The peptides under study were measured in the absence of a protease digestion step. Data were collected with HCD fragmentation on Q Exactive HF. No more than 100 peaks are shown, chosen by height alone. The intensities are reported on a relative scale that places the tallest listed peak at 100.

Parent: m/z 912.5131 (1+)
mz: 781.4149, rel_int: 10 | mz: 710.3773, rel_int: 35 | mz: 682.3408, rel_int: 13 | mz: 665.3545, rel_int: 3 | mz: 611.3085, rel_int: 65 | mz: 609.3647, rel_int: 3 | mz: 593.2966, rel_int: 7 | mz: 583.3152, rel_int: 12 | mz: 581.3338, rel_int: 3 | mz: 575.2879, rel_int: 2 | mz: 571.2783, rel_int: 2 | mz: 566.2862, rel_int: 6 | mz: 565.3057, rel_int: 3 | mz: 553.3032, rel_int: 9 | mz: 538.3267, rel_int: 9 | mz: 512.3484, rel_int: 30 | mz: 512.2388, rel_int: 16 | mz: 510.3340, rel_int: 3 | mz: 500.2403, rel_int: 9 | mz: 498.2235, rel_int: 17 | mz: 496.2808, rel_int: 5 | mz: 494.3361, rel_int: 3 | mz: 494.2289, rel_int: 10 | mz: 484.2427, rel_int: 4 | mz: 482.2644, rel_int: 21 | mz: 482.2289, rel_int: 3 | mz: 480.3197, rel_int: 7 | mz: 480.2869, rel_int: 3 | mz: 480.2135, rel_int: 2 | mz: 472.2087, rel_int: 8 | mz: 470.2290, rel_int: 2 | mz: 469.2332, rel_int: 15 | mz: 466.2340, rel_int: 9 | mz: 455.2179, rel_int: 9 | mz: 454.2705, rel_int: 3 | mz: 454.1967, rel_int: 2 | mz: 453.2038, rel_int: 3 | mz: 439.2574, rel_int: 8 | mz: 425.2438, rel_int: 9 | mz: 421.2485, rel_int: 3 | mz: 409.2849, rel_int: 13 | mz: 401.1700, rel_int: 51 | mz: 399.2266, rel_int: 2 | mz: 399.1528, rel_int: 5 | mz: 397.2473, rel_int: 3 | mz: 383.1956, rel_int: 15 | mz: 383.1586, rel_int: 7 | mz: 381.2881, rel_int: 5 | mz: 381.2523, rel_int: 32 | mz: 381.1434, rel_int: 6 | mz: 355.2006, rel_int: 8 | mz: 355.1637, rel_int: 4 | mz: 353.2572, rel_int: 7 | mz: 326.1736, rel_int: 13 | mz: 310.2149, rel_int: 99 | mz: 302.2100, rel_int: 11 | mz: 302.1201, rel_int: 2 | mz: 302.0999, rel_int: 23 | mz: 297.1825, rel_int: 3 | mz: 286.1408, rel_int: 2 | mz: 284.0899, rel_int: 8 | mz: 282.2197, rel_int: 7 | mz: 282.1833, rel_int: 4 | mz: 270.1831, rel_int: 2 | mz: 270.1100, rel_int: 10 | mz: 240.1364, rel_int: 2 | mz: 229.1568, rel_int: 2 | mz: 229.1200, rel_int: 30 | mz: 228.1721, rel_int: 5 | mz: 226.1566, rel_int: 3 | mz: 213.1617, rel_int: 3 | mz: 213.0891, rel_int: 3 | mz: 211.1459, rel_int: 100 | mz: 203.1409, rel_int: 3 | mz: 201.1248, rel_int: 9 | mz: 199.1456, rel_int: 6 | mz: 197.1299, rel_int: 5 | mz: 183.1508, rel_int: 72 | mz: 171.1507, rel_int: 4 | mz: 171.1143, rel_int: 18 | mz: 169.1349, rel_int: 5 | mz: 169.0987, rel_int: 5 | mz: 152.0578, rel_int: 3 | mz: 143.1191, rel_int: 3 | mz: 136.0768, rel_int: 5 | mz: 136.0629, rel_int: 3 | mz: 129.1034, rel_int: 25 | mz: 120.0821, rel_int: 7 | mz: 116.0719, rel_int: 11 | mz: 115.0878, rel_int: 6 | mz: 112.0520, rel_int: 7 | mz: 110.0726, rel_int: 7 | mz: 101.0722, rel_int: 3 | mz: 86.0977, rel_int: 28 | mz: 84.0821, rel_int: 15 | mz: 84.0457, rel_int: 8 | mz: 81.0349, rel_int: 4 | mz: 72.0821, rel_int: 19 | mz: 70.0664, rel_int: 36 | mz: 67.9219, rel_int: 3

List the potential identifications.
#1 VEGDPIVAL [0.99]

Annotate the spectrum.
imm. P 70.0664
imm. V 72.0821
imm. E-H2O 84.0457
imm. L/I 86.0977
a2 201.1248
y2 203.1409
b2 229.1200
int. GDP 270.1100
int. EGD-H2O 284.0899
b3 286.1408
int. EGD 302.0999
y3 302.2100
int. PIV 310.2149
int. DPI 326.1736
int. PIVA 381.2523
b4-H2O 383.1586
int. GDPI 383.1956
int. EGDP 399.1528
b4 401.1700
int. DPIV 425.2438
a5 470.2290
b5-H2O 480.2135
b5 498.2235
y5 512.3484
a6 583.3152
b6-H2O 593.2966
y6-H2O 609.3647
b6 611.3085
b7 710.3773
b8 781.4149